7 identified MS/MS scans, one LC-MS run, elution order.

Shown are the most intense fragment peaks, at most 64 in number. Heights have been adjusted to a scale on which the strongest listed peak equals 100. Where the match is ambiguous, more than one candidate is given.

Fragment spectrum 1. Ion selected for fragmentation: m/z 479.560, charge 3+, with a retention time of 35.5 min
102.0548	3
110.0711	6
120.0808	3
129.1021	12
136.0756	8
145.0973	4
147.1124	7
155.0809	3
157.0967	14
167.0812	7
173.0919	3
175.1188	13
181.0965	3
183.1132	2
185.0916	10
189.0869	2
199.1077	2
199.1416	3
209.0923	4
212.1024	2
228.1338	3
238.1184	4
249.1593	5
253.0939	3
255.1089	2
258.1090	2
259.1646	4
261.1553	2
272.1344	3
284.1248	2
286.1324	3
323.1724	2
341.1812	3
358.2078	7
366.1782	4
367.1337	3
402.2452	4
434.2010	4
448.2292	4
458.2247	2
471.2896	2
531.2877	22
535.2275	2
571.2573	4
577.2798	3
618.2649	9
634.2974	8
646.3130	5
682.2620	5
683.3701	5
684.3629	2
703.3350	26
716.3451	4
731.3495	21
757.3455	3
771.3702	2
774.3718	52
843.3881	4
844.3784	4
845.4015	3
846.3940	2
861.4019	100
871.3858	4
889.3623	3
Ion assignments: 147.1124 -> y1 | 261.1553 -> y2 | 358.2078 -> y3 | 471.2896 -> y4 | 683.3701 -> y6 | 173.0919 -> b2 | 129.1021 -> y1-H2O | 341.1812 -> y3-NH3 | 155.0809 -> b2-H2O | 284.1248 -> b3-H2O | 145.0973 -> a2 | 102.0548 -> imm. E | 110.0711 -> imm. H
Ranked matches:
  ATEGEEHPDLPNK [highly likely, 90%]
Chemical formula: C60H93N17O24
Matched intensity: 12%
Backbone bonds with an ion: 6 of 12
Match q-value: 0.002

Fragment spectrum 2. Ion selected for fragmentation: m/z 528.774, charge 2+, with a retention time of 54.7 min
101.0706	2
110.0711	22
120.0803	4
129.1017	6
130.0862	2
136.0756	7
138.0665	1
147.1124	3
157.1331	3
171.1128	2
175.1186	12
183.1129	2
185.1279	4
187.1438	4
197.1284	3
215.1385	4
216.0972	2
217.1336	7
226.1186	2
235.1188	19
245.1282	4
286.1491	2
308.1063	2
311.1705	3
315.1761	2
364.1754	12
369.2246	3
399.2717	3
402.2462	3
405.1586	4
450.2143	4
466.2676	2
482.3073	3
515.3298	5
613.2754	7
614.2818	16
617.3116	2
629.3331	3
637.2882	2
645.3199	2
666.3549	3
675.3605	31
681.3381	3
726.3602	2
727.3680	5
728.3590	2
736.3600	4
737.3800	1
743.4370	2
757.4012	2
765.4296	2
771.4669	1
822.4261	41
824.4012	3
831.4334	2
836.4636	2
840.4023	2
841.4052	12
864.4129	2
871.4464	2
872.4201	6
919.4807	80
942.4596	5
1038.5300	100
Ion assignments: 175.1186 -> y1 | 402.2462 -> y3 | 515.3298 -> y4 | 675.3605 -> y5 | 822.4261 -> y6 | 919.4807 -> y7 | 235.1188 -> b2 | 286.1491 -> y2-NH3 | 364.1754 -> b3-H2O | 637.2882 -> b5-H2O | 736.3600 -> b6-H2O | 864.4129 -> b7-H2O | 217.1336 -> int PF-CO | 245.1282 -> int PF | 308.1063 -> int FC[Carbamidomethyl] | 405.1586 -> int PFC[Carbamidomethyl] | 617.3116 -> int PFC[Carbamidomethyl]IV | 101.0706 -> imm. Q | 110.0711 -> imm. H | 120.0803 -> imm. F
Ranked matches:
  HPFC[Carbamidomethyl]IVQR [almost certain, 99%]
Chemical formula: C47H73N15O11S
Matched intensity: 51%
Backbone bonds with an ion: 6 of 7
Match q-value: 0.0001

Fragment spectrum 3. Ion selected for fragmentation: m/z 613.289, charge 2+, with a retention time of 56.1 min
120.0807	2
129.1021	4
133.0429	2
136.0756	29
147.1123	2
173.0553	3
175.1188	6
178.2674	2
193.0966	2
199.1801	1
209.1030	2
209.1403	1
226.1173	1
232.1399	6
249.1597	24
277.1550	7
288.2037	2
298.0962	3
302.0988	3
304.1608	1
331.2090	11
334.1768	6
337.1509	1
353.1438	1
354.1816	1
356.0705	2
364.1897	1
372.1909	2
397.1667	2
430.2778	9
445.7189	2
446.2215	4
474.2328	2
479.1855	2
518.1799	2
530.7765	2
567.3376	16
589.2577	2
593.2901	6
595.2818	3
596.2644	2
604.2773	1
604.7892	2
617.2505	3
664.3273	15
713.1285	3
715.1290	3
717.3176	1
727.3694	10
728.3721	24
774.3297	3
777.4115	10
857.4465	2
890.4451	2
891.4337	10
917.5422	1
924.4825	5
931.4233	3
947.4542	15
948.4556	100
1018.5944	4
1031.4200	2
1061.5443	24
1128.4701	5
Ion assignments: 175.1188 -> y1 | 593.2901 -> y5 | 664.3273 -> y6 | 777.4115 -> y7 | 924.4825 -> y8 | 173.0553 -> b2 | 302.0988 -> b3 | 120.0807 -> imm. F
Ranked matches:
  GDEFLASETTR [highly likely, 90%]
Chemical formula: C51H80N14O21
Matched intensity: 11%
Backbone bonds with an ion: 6 of 10
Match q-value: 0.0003
Probable second peptide in the scan: YLGYC[Carbamidomethyl]HVVGR, 2+, precursor 612.30. Ions: 232.1399 -> y2 | 277.1550 -> b2 | 331.2090 -> y3 | 334.1768 -> b3 | 430.2778 -> y4 | 567.3376 -> y5 | 727.3694 -> y6 | 947.4542 -> y8

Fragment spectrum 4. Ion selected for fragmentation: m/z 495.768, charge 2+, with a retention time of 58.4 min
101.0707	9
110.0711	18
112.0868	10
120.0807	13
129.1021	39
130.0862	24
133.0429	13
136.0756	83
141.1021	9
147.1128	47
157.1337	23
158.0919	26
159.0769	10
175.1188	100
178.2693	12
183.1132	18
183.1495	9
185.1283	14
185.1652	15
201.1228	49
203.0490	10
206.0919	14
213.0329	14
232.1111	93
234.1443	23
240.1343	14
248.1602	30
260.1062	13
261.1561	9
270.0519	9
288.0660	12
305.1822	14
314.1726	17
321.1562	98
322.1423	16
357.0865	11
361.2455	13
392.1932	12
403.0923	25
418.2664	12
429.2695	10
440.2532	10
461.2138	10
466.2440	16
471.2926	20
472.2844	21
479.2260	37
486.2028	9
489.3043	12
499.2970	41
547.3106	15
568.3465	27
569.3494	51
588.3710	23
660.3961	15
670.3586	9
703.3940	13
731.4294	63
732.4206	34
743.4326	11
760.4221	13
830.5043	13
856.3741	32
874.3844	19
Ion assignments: 147.1128 -> y1 | 234.1443 -> y2 | 305.1822 -> y3 | 418.2664 -> y4 | 547.3106 -> y5 | 660.3961 -> y6 | 731.4294 -> y7 | 830.5043 -> y8 | 260.1062 -> b2 | 129.1021 -> y1-H2O | 130.0862 -> y1-NH3 | 201.1228 -> y4-NH3++ | 133.0429 -> a1 | 232.1111 -> a2 | 314.1726 -> int ALE
Ranked matches:
  C[Carbamidomethyl]VALELASK [almost certain, 99%]
Chemical formula: C42H75N11O14S
Matched intensity: 30%
Backbone bonds with an ion: 8 of 8
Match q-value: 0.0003

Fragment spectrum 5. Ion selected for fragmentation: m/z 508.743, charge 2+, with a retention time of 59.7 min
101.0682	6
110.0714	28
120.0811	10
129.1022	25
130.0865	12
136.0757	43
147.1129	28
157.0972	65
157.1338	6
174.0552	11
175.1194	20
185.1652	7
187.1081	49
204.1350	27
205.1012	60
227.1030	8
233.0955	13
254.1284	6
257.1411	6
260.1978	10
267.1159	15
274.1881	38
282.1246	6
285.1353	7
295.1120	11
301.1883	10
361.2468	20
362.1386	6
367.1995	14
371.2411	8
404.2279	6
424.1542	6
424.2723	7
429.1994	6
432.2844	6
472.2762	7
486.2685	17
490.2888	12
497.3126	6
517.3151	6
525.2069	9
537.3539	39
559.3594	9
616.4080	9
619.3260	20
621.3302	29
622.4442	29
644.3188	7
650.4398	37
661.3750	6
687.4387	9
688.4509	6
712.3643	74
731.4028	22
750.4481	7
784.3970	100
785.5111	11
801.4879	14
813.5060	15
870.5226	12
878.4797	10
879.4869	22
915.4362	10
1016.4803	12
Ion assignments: 147.1129 -> y1 | 260.1978 -> y2 | 361.2468 -> y3 | 490.2888 -> y4 | 621.3302 -> y5 | 784.3970 -> y6 | 915.4362 -> y7 | 233.0955 -> b2 | 129.1022 -> y1-H2O | 130.0865 -> y1-NH3 | 472.2762 -> y4-H2O | 205.1012 -> a2 | 1016.4803 -> parent | 362.1386 -> int MET | 424.1542 -> int YME | 525.2069 -> int YMET | 136.0757 -> imm. Y
Ranked matches:
  TMYMETLK [almost certain, 99%]
Chemical formula: C44H73N9O14S2
Matched intensity: 34%
Backbone bonds with an ion: 7 of 7
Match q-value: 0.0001
Probable second peptide in the scan: RGPLIIYGK, 2+, precursor 508.82. Ions: 204.1350 -> y2 | 367.1995 -> y3 | 537.3539 -> b5 | 650.4398 -> b6 | 813.5060 -> b7 | 870.5226 -> b8

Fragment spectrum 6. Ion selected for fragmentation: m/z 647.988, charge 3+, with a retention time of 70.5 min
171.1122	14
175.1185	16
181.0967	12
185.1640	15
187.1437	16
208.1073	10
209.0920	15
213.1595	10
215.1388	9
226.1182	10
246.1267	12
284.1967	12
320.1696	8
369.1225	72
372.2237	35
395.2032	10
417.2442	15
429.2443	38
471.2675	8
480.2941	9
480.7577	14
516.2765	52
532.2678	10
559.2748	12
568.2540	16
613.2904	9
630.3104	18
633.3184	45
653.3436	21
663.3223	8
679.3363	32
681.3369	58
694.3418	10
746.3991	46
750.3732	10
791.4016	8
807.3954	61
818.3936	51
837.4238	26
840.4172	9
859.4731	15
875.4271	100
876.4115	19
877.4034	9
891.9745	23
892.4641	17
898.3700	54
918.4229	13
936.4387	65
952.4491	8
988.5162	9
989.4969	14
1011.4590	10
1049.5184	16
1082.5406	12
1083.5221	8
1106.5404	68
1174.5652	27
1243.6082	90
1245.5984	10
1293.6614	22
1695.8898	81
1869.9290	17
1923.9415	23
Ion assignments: 372.2237 -> y4 | 429.2443 -> y5 | 516.2765 -> y6 | 679.3363 -> y7 | 750.3732 -> y8 | 807.3954 -> y9 | 936.4387 -> y10 | 1049.5184 -> y11 | 1106.5404 -> y12 | 1243.6082 -> y13 | 226.1182 -> b2 | 395.2032 -> y9-H2O++ | 918.4229 -> y10-H2O | 613.2904 -> y13-H2O++ | 208.1073 -> b2-H2O | 209.0920 -> b2-NH3 | 369.1225 -> b3-NH3 | 568.2540 -> b5-H2O | 681.3369 -> b6-H2O | 818.3936 -> b7-H2O | 875.4271 -> b8-H2O | 876.4115 -> b8-NH3 | 989.4969 -> b9-NH3 | 559.2748 -> b10-H2O++ | 1174.5652 -> b11-H2O | 1245.5984 -> b12-H2O | 171.1122 -> int GI
Ranked matches:
  QPC[Carbamidomethyl]LSIHGIEGAYSGPGAK [almost certain, 99%]
Chemical formula: C84H132N24O27S
Matched intensity: 58%
Backbone bonds with an ion: 11 of 18
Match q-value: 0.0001

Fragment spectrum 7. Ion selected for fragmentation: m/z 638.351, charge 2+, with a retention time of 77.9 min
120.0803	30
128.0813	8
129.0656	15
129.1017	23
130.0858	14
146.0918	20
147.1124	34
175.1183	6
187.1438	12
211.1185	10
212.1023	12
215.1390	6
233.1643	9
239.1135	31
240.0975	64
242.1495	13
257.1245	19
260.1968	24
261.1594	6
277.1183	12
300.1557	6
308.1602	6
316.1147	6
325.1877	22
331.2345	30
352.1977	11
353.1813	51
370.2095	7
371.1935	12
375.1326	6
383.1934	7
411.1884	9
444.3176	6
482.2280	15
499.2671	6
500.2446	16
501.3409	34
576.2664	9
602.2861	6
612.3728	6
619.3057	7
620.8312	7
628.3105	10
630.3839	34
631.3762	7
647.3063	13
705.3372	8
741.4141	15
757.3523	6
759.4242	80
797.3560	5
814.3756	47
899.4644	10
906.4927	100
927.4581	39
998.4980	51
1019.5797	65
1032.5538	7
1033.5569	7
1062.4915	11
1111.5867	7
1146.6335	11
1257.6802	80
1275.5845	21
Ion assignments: 147.1124 -> y1 | 260.1968 -> y2 | 331.2345 -> y3 | 444.3176 -> y4 | 501.3409 -> y5 | 630.3839 -> y6 | 759.4242 -> y7 | 906.4927 -> y8 | 1019.5797 -> y9 | 257.1245 -> b2 | 370.2095 -> b3 | 129.1017 -> y1-H2O | 130.0858 -> y1-NH3 | 612.3728 -> y6-H2O | 741.4141 -> y7-H2O | 239.1135 -> b2-H2O | 240.0975 -> b2-NH3 | 352.1977 -> b3-H2O | 353.1813 -> b3-NH3 | 499.2671 -> b4-H2O | 628.3105 -> b5-H2O | 757.3523 -> b6-H2O | 814.3756 -> b7-H2O | 927.4581 -> b8-H2O | 998.4980 -> b9-H2O | 1111.5867 -> b10-H2O | 233.1643 -> int LF-CO | 242.1495 -> int QL | 261.1594 -> int LF | 277.1183 -> int FE | 300.1557 -> int EGL | 316.1147 -> int EEG | 371.1935 -> int EGLA | 120.0803 -> imm. F
Ranked matches:
  QQLFEEGLAIK [almost certain, 99%]
Chemical formula: C58H94N14O18
Matched intensity: 71%
Backbone bonds with an ion: 9 of 10
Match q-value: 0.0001

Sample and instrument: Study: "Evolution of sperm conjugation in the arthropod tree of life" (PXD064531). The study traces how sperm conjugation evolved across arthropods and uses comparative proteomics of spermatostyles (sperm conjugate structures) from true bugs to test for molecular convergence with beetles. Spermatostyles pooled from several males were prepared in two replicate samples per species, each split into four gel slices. Sample details: organism: Cuerna striata; material: spermatostyles (pooled from several males); extract: SDS-PAGE gel slice, in-gel tryptic digest; fraction: gel slice 3. Digestion was done with trypsin. What were the spectra measured on? Orbitrap Fusion Lumos.